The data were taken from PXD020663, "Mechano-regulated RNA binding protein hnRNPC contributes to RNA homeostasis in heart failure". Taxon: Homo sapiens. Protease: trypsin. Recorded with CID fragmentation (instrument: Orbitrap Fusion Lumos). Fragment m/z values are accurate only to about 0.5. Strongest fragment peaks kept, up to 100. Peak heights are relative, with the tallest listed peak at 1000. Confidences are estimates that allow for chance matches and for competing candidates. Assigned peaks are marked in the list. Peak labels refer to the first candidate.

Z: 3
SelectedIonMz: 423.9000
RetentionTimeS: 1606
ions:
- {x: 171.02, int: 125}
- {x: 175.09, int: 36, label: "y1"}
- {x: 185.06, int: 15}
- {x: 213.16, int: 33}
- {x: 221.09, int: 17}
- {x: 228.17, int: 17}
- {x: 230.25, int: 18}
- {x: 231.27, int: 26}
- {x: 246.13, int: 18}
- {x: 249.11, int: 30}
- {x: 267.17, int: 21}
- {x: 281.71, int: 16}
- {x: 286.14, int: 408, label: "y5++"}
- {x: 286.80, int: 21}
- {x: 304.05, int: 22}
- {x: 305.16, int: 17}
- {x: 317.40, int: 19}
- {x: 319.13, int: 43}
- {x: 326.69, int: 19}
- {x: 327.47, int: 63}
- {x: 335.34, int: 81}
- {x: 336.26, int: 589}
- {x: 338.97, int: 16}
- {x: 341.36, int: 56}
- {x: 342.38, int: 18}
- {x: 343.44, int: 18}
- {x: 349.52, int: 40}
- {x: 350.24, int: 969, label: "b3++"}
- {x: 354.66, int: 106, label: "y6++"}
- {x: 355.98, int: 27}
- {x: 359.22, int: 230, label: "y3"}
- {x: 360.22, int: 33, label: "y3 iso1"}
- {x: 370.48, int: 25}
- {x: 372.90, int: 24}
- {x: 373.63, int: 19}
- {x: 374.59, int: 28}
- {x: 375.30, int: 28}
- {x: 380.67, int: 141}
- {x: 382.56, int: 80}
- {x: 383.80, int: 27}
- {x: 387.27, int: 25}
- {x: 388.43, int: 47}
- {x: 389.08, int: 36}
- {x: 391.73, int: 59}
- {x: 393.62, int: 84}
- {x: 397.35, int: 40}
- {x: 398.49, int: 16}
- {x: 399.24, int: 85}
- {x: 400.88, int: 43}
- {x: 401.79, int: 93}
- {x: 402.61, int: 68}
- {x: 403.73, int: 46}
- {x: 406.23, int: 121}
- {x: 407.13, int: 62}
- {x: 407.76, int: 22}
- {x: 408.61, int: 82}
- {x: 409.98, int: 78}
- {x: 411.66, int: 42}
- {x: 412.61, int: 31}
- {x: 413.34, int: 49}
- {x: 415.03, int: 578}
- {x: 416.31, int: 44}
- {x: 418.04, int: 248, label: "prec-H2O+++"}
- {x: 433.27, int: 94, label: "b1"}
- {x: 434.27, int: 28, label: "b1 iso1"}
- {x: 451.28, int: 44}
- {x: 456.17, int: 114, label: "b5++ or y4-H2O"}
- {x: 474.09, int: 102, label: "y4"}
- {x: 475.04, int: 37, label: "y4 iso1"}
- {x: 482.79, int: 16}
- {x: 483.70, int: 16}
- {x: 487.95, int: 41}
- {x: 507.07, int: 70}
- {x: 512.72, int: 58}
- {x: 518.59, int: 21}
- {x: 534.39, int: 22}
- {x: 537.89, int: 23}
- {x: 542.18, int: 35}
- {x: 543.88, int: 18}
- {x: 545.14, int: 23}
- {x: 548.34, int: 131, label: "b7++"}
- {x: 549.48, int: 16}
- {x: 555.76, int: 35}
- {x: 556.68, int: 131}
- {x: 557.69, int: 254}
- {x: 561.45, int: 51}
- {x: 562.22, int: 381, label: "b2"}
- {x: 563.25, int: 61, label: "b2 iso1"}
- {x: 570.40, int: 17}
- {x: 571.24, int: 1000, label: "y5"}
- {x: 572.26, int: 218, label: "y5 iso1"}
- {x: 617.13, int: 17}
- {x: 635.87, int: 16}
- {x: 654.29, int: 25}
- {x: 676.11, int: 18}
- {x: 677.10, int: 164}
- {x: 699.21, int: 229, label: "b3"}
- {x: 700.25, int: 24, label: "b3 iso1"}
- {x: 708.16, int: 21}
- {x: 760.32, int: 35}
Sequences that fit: {"(+304.21)-QEHPDLAR": "near certain"}
Mods: a TMTpro tag on the N-terminus
Precursor error: -1.3 ppm
Share of listed intensity explained: 49%
Backbone bonds with an ion: 6 of 7
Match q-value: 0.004
From protein: Probable ATP-dependent RNA helicase DDX5 (DDX5, P17844)
Residues: 60-67
Specificity: one end was not made by the enzyme
Order not shown by the fragments: L6-A7